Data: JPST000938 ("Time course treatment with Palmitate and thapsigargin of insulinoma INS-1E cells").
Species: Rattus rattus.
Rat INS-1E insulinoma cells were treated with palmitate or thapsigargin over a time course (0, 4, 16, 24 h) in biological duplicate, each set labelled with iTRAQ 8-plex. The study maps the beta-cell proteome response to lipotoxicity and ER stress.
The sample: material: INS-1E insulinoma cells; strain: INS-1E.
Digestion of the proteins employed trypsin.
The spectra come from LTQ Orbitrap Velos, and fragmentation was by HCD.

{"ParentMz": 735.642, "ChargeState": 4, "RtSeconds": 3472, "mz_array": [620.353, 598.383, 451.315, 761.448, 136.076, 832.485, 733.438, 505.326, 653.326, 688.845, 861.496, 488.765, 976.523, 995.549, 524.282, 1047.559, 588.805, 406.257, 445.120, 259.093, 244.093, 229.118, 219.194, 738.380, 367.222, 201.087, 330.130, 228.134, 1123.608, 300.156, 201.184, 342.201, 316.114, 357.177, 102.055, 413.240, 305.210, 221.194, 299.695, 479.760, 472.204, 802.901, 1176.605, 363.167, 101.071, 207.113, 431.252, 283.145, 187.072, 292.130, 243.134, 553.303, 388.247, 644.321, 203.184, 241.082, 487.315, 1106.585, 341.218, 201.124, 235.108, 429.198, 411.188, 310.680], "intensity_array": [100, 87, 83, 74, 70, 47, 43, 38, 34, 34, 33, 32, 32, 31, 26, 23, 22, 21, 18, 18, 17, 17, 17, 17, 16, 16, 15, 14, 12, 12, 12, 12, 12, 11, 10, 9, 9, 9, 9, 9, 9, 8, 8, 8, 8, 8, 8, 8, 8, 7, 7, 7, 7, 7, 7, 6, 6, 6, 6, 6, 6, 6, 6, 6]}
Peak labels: 451.315 y1 +K(itraq8), 598.383 y2 +F, 299.695 y2++, 761.448 y3 +Y, 832.485 y4 +A, 995.549 y5 +Y, 1123.608 y6 +Q, 406.257 b1 +(itraq8)-T, 505.326 b2 +V, 620.353 b3 +D, 733.438 b4 +L, 861.496 b5 +Q, 976.523 b6 +D, 1047.559 b7 +A, 1176.605 b8 +E, 1106.585 y6-NH3, 487.315 b2-H2O, 187.072 DA internal, 201.087 AE internal, 201.124 DL-CO internal, 207.113 YA-CO internal, 228.134 VQ internal, 229.118 DL internal, 235.108 YA internal, 241.082 EE-H2O internal, 243.134 EL internal, 244.093 QD internal, 259.093 EE internal, 292.130 QY internal, 300.156 EAV internal, 316.114 DAE internal, 330.130 AEE internal, 341.218 LVQ internal, 342.201 VEL internal, 357.177 DLQ internal, 363.167 QYA internal, 413.240 AVEL internal, 429.198 EEAV internal, 472.204 DLQD internal, 101.071 immonium Q, 102.055 immonium E, 136.076 immonium Y, 305.210 intact tag
Plausible peptides:
- (itraq8)-TVDLQDAEEAVELVQYAYFK(itraq8) (near certain)
Modified residues: an iTRAQ 8-plex tag on the N-terminus and an iTRAQ 8-plex tag on K20
Theoretical neutral mass: 2938.5425 Da
Bonds covered: 14 of 19
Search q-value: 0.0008
Observed mass: 2938.539 Da
Stretches of unproven order: E9-V14